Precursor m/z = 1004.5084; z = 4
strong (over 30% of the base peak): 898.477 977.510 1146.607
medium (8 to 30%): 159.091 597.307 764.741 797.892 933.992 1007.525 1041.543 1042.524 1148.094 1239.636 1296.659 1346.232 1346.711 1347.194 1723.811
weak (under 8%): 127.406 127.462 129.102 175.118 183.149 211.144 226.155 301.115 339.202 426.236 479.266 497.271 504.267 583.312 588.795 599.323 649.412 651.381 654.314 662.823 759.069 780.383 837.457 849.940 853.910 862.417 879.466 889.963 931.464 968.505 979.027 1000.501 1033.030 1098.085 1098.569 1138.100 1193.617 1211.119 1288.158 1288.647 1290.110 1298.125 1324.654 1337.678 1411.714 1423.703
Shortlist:
1. ANGNPKPTVQWMVNGEPLQSAPPNPNREVAGDTIIFR, probability 90%
Calculated monoisotopic mass: 4014.0170 Da
Error: -3.1 ppm
Share of listed intensity explained: 79%
Backbone bonds with an ion: 17 of 36
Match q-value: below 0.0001
Observed mass: 4014.004 Da
Residues whose order the peaks leave open: A1-V9, P23-N26, R27-D32, T33-F36
Ions assigned:
ion	m/z
immonium W	159.091
y1	175.118
internal PL-CO	183.149
internal PL	211.144
internal PK	226.155
internal NGE	301.115
internal PLQ	339.202
y11 3+	426.236
internal PLQSA	497.271
b10 2+	504.267
b11-NH3 2+	588.795
b11 2+	597.307
y16 3+	599.323
y5	649.412
internal PKPTVQ	651.381
b12-NH3 2+	654.314
b12 2+	662.823
y21 3+	764.741
b15 2+	797.892
y15 2+	849.940
b16-NH3 2+	853.910
b16 2+	862.417
b9	879.466
y16-NH3 2+	889.963
y16 2+	898.477
y17 2+	933.992
y18-H2O 2+	968.505
y18 2+	977.510
b10	1007.525
y19-NH3 2+	1033.030
y19 2+	1041.543
y20 2+	1098.085
y21-NH3 2+	1138.100
y21 2+	1146.607
b11	1193.617
y22 2+	1211.119
y23 2+	1239.636
y24-NH3 2+	1288.158
y24 2+	1296.659
b12	1324.654
y25-NH3 2+	1337.678
y26 2+	1411.714
b13	1423.703
b16	1723.811

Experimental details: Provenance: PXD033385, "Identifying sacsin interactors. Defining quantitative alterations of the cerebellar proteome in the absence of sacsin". The study's record names Homo sapiens and Mus musculus. Sample details: strain: C57BL/6; material: cerebellum; genotype: Sacs knockout; extract: whole tissue lysate (8 M urea); method: Orbitrap Exploris 480. The protease used was trypsin. Peptide fragmentation: HCD.